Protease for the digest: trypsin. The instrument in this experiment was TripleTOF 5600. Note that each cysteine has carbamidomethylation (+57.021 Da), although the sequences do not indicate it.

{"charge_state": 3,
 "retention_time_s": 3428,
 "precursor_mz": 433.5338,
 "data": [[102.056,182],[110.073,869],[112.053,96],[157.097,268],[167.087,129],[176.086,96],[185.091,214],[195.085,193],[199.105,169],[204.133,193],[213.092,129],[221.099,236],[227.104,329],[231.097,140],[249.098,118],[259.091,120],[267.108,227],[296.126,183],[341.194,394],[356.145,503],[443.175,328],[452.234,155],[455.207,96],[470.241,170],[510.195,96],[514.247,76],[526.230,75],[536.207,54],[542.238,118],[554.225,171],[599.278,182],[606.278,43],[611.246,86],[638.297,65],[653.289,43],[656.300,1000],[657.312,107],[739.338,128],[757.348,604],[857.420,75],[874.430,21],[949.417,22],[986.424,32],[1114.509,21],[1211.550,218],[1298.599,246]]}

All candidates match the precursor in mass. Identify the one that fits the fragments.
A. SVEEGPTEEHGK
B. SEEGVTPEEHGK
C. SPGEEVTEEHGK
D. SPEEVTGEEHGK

SPEEVTGEEHGK, labeled D. Ion matches (b and y): 6 for A, 6 for B, 8 for C and 12 for D.

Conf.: confident
Identified fragments: y6 = 656.300; H immonium = 110.073; y7 = 757.348; int. PEE = 356.145; y3 = 341.194; y4-NH3++ = 227.104; b4 = 443.175; a2 = 157.097; int. EH = 267.108; y11 = 1211.550; b2 = 185.091; int. HG = 195.085; y2 = 204.133; b3-H2O = 296.126; E immonium = 102.056; y5 = 599.278; y4 = 470.241; y4-H2O = 452.234; int. EE-CO = 231.097; y7-H2O = 739.338; int. EE = 259.091; int. EH-H2O = 249.098; b5 = 542.238; a5 = 514.247; y6-H2O = 638.297; y11++ = 606.278; y10 = 1114.509